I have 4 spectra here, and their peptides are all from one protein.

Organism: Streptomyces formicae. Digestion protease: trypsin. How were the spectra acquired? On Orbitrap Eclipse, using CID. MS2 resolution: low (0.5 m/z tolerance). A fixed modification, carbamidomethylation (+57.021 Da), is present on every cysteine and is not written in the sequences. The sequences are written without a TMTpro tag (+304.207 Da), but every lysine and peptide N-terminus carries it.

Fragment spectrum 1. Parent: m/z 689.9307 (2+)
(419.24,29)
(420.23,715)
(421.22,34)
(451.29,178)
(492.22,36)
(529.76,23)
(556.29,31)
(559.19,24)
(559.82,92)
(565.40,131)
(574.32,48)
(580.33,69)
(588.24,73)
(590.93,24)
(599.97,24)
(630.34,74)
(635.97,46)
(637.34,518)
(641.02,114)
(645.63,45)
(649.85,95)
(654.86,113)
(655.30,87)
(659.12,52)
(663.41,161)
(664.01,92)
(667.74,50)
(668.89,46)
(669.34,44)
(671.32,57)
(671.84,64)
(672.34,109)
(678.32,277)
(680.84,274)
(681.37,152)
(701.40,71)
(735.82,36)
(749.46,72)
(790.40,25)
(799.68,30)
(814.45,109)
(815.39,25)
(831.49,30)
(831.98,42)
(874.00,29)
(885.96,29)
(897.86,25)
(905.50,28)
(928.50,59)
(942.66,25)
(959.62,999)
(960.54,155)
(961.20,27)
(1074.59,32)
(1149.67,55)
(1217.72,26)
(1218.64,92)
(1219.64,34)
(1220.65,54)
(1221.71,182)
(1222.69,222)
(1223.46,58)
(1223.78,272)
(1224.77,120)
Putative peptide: DPLALNK - 98%
What each peak is:
(419.24,29) n/a
(420.23,715) b1
(421.22,34) b1 iso1
(451.29,178) y1
(492.22,36) n/a
(529.76,23) n/a
(556.29,31) n/a
(559.19,24) n/a
(559.82,92) n/a
(565.40,131) y2
(574.32,48) n/a
(580.33,69) n/a
(588.24,73) n/a
(590.93,24) n/a
(599.97,24) n/a
(630.34,74) b3
(635.97,46) n/a
(637.34,518) n/a
(641.02,114) n/a
(645.63,45) n/a
(649.85,95) n/a
(654.86,113) n/a
(655.30,87) n/a
(659.12,52) n/a
(663.41,161) n/a
(664.01,92) n/a
(667.74,50) n/a
(668.89,46) n/a
(669.34,44) n/a
(671.32,57) n/a
(671.84,64) n/a
(672.34,109) n/a
(678.32,277) y3
(680.84,274) prec-H2O++
(681.37,152) n/a
(701.40,71) b4
(735.82,36) n/a
(749.46,72) y4
(790.40,25) n/a
(799.68,30) n/a
(814.45,109) b5
(815.39,25) b5 iso1
(831.49,30) n/a
(831.98,42) n/a
(874.00,29) n/a
(885.96,29) n/a
(897.86,25) n/a
(905.50,28) n/a
(928.50,59) b6
(942.66,25) y6-NH3
(959.62,999) y6
(960.54,155) y6 iso1
(961.20,27) n/a
(1074.59,32) n/a
(1149.67,55) n/a
(1217.72,26) n/a
(1218.64,92) n/a
(1219.64,34) n/a
(1220.65,54) n/a
(1221.71,182) n/a
(1222.69,222) n/a
(1223.46,58) n/a
(1223.78,272) n/a
(1224.77,120) n/a

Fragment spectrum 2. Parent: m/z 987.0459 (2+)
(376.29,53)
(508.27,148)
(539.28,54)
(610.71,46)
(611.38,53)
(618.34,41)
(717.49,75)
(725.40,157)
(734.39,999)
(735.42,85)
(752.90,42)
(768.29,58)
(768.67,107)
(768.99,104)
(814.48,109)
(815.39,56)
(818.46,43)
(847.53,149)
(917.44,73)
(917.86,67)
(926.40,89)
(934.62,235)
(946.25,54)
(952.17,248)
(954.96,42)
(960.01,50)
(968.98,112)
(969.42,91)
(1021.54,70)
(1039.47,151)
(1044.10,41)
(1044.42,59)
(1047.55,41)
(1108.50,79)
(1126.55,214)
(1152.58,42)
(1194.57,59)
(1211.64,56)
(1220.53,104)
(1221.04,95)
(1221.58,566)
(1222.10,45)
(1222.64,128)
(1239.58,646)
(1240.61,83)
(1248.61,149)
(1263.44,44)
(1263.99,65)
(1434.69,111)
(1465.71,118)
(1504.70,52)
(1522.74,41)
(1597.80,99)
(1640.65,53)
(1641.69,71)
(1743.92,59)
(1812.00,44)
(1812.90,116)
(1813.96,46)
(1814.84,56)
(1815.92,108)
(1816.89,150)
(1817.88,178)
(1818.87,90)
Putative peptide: AYGEGGSLSLPEGK - 99%
What each peak is:
(376.29,53) b1
(508.27,148) y2
(539.28,54) b2
(610.71,46) n/a
(611.38,53) n/a
(618.34,41) n/a
(717.49,75) y4-NH3
(725.40,157) b4
(734.39,999) y4
(735.42,85) y4 iso1
(752.90,42) n/a
(768.29,58) n/a
(768.67,107) n/a
(768.99,104) n/a
(814.48,109) n/a
(815.39,56) n/a
(818.46,43) n/a
(847.53,149) y5
(917.44,73) y6-NH3
(917.86,67) n/a
(926.40,89) b7
(934.62,235) y6
(946.25,54) n/a
(952.17,248) n/a
(954.96,42) n/a
(960.01,50) n/a
(968.98,112) n/a
(969.42,91) n/a
(1021.54,70) b8-H2O
(1039.47,151) b8
(1044.10,41) n/a
(1044.42,59) n/a
(1047.55,41) y7
(1108.50,79) b9-H2O
(1126.55,214) b9
(1152.58,42) n/a
(1194.57,59) n/a
(1211.64,56) a10
(1220.53,104) n/a
(1221.04,95) n/a
(1221.58,566) b10-H2O
(1222.10,45) n/a
(1222.64,128) n/a
(1239.58,646) b10
(1240.61,83) b10 iso1
(1248.61,149) y10
(1263.44,44) n/a
(1263.99,65) n/a
(1434.69,111) y12
(1465.71,118) b12
(1504.70,52) b13-H2O
(1522.74,41) b13
(1597.80,99) y13
(1640.65,53) n/a
(1641.69,71) n/a
(1743.92,59) n/a
(1812.00,44) n/a
(1812.90,116) n/a
(1813.96,46) n/a
(1814.84,56) n/a
(1815.92,108) n/a
(1816.89,150) n/a
(1817.88,178) n/a
(1818.87,90) n/a

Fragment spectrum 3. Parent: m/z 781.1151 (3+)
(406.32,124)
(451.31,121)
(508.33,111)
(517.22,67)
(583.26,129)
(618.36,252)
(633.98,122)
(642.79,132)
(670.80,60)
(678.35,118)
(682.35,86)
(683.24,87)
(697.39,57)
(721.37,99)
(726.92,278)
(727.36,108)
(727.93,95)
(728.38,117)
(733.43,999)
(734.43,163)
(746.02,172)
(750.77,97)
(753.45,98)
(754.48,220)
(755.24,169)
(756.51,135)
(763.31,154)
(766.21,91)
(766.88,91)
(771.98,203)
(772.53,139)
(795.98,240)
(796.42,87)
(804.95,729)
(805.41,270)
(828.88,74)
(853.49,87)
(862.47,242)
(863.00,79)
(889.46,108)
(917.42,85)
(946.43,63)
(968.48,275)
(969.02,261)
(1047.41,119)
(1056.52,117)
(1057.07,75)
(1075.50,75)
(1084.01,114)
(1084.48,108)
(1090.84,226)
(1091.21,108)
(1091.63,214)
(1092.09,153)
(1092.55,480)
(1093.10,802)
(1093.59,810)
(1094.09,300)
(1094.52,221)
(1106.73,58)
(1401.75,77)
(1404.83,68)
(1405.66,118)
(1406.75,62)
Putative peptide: TPDAAEWTKPQGK - 99%
What each peak is:
(406.32,124) b1
(451.31,121) y1
(508.33,111) y2
(517.22,67) n/a
(583.26,129) n/a
(618.36,252) b3
(633.98,122) y6++
(642.79,132) n/a
(670.80,60) n/a
(678.35,118) n/a
(682.35,86) n/a
(683.24,87) n/a
(697.39,57) n/a
(721.37,99) n/a
(726.92,278) y7++
(727.36,108) n/a
(727.93,95) n/a
(728.38,117) n/a
(733.43,999) y4
(734.43,163) y4 iso1
(746.02,172) n/a
(750.77,97) n/a
(753.45,98) n/a
(754.48,220) n/a
(755.24,169) n/a
(756.51,135) n/a
(763.31,154) n/a
(766.21,91) n/a
(766.88,91) n/a
(771.98,203) n/a
(772.53,139) n/a
(795.98,240) b9-H2O++
(796.42,87) n/a
(804.95,729) b9++
(805.41,270) n/a
(828.88,74) n/a
(853.49,87) b10++ or y10-H2O++
(862.47,242) y10++
(863.00,79) n/a
(889.46,108) b6
(917.42,85) b11++
(946.43,63) b12++
(968.48,275) y12++
(969.02,261) n/a
(1047.41,119) n/a
(1056.52,117) n/a
(1057.07,75) n/a
(1075.50,75) b7
(1084.01,114) n/a
(1084.48,108) n/a
(1090.84,226) n/a
(1091.21,108) n/a
(1091.63,214) n/a
(1092.09,153) n/a
(1092.55,480) n/a
(1093.10,802) n/a
(1093.59,810) n/a
(1094.09,300) n/a
(1094.52,221) n/a
(1106.73,58) n/a
(1401.75,77) n/a
(1404.83,68) n/a
(1405.66,118) n/a
(1406.75,62) n/a

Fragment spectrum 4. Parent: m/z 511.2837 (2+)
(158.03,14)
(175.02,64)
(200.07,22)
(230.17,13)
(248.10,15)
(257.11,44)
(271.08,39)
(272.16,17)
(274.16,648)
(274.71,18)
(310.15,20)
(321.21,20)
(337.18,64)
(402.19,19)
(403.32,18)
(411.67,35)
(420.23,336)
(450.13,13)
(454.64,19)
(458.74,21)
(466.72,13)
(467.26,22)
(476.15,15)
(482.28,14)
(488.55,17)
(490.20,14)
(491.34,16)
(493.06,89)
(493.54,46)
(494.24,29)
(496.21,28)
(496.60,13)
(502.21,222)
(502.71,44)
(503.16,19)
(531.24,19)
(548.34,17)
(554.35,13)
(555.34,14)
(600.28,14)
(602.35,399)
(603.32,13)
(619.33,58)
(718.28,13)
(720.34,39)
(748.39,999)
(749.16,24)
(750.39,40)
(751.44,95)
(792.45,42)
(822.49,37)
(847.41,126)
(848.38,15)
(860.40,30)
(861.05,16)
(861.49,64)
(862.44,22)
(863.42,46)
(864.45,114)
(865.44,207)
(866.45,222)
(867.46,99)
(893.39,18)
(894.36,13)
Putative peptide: DAGAEVR - 99%
What each peak is:
(158.03,14) n/a
(175.02,64) y1
(200.07,22) n/a
(230.17,13) n/a
(248.10,15) n/a
(257.11,44) n/a
(271.08,39) n/a
(272.16,17) n/a
(274.16,648) y2
(274.71,18) n/a
(310.15,20) n/a
(321.21,20) n/a
(337.18,64) n/a
(402.19,19) n/a
(403.32,18) n/a
(411.67,35) n/a
(420.23,336) b1
(450.13,13) n/a
(454.64,19) n/a
(458.74,21) n/a
(466.72,13) n/a
(467.26,22) n/a
(476.15,15) n/a
(482.28,14) n/a
(488.55,17) n/a
(490.20,14) n/a
(491.34,16) n/a
(493.06,89) n/a
(493.54,46) n/a
(494.24,29) n/a
(496.21,28) n/a
(496.60,13) n/a
(502.21,222) prec-H2O++
(502.71,44) n/a
(503.16,19) n/a
(531.24,19) n/a
(548.34,17) n/a
(554.35,13) n/a
(555.34,14) n/a
(600.28,14) n/a
(602.35,399) y6
(603.32,13) y6 iso1
(619.33,58) b4
(718.28,13) n/a
(720.34,39) a5
(748.39,999) b5
(749.16,24) n/a
(750.39,40) n/a
(751.44,95) n/a
(792.45,42) n/a
(822.49,37) n/a
(847.41,126) b6
(848.38,15) b6 iso1
(860.40,30) n/a
(861.05,16) n/a
(861.49,64) n/a
(862.44,22) n/a
(863.42,46) n/a
(864.45,114) n/a
(865.44,207) n/a
(866.45,222) n/a
(867.46,99) n/a
(893.39,18) n/a
(894.36,13) n/a

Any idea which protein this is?
Aldehyde dehydrogenase, PaaZ (KY5_4116c, A0A291QCD0).

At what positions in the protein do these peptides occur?
AYGEGGSLSLPEGK (40-53), DAGAEVR (111-117), TPDAAEWTKPQGK (176-188), DPLALNK (190-196).

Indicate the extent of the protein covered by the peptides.
They account for 41 of the protein's 563 residues (7%).